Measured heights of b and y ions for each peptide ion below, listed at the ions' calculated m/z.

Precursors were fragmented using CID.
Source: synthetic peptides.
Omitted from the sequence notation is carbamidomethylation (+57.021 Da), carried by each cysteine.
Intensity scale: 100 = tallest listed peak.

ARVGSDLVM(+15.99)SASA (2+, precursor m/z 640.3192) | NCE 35
* (228.146 | 2.00) [b(2)]
* (248.124 | 1.00) [y(3)]
* (327.214 | 2.00) [b(3)]
* (335.156 | 4.00) [y(4)]
* (384.235 | 2.00) [b(4)]
* (399.727 | 2.00) [b(8)++]
* (471.267 | 2.00) [b(5)]
* (473.245 | 5.00) [b(9)++]
* (482.192 | 13.00) [y(5)]
* (516.761 | 13.00) [b(10)++]
* (552.279 | 42.99) [b(11)++]
* (581.260 | 11.00) [y(6)]
* (586.294 | 35.01) [b(6)]
* (595.795 | 100.00) [b(12)++]
* (604.801 | 5.00) [y(12)++]
* (694.344 | 3.00) [y(7)]
* (699.378 | 10.00) [b(7)]
* (798.447 | 33.01) [b(8)]
* (896.403 | 1.00) [y(9)]
* (945.482 | 23.00) [b(9)]
* (953.424 | 2.00) [y(10)]
* (1032.514 | 6.00) [b(10)]
* (1052.493 | 5.00) [y(11)]
* (1103.551 | 28.00) [b(11)]

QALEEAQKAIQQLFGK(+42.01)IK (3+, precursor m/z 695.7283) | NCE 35
* (260.197 | 5.00) [y(2)]
* (313.187 | 6.00) [b(3)]
* (317.700 | 1.00) [y(5)++]
* (430.302 | 8.00) [y(3)]
* (438.271 | 2.00) [y(7)++]
* (442.230 | 4.00) [b(4)]
* (449.735 | 2.00) [b(8)++]
* (485.254 | 11.00) [b(9)++]
* (487.324 | 41.99) [y(4)]
* (502.300 | 13.00) [y(8)++]
* (541.796 | 5.00) [b(10)++]
* (558.842 | 4.00) [y(9)++]
* (571.272 | 3.00) [b(5)]
* (594.361 | 2.00) [y(10)++]
* (605.825 | 6.00) [b(11)++]
* (634.392 | 100.00) [y(5)]
* (642.309 | 3.00) [b(6)]
* (658.408 | 12.00) [y(11)++]
* (669.854 | 25.00) [b(12)++]
* (722.438 | 7.00) [y(12)++]
* (726.396 | 15.00) [b(13)++]
* (747.476 | 34.01) [y(6)]
* (757.956 | 18.01) [y(13)++]
* (770.368 | 6.00) [b(7)]
* (799.930 | 6.00) [b(14)++]
* (822.478 | 22.00) [y(14)++]
* (828.441 | 8.00) [b(15)++]
* (875.535 | 35.01) [y(7)]
* (886.999 | 47.00) [y(15)++]
* (898.463 | 3.00) [b(8)]
* (913.494 | 13.00) [b(16)++]
* (943.541 | 77.00) [y(16)++]
* (969.500 | 13.00) [b(9)]
* (970.036 | 15.00) [b(17)++]
* (979.060 | 6.00) [y(17)++]
* (1003.594 | 32.01) [y(8)]
* (1082.584 | 6.00) [b(10)]
* (1116.678 | 6.00) [y(9)]
* (1187.715 | 3.00) [y(10)]
* (1210.643 | 2.00) [b(11)]
* (1655.875 | 1.00) [b(15)]

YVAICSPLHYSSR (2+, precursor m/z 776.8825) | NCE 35
* (262.151 | 1.00) [y(2)]
* (263.139 | 14.00) [b(2)]
* (334.176 | 22.00) [b(3)]
* (349.183 | 9.00) [y(3)]
* (430.225 | 3.00) [y(7)++]
* (447.260 | 5.00) [b(4)]
* (473.741 | 3.00) [y(8)++]
* (512.246 | 24.00) [y(4)]
* (553.756 | 17.00) [y(9)++]
* (607.291 | 4.00) [b(5)]
* (610.298 | 39.99) [y(10)++]
* (645.817 | 95.02) [y(11)++]
* (649.305 | 22.00) [y(5)]
* (694.323 | 4.00) [b(6)]
* (695.351 | 8.00) [y(12)++]
* (762.389 | 7.00) [y(6)]
* (791.376 | 2.00) [b(7)]
* (859.442 | 52.98) [y(7)]
* (904.460 | 4.00) [b(8)]
* (946.474 | 58.98) [y(8)]
* (1041.519 | 18.99) [b(9)]
* (1106.505 | 100.00) [y(9)]
* (1204.582 | 12.00) [b(10)]
* (1219.589 | 16.00) [y(10)]
* (1290.626 | 21.00) [y(11)]
* (1291.614 | 13.00) [b(11)]
* (1378.646 | 2.00) [b(12)]